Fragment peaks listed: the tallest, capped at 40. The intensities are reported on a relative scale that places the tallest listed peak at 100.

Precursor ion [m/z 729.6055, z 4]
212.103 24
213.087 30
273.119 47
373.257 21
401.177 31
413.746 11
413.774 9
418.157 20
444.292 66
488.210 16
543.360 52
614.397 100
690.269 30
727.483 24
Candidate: (+57.02)-SQQSSDPDPNC(+57.02)VDRPVEGYLAVAVVR
Estimated probability: 40%
Other contenders: nothing close
Identified fragments:
int. PN 212.103
int. DP 213.087
b2 273.119
y3 373.257
b3 401.177
int. QSSD 418.157
y4 444.292
b4 488.210
y5 543.360
y6 614.397
b6 690.269
y7 727.483

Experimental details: Material from Homo sapiens was analysed. The protein sample was treated with trypsin for digestion. Source instrument: Q Exactive.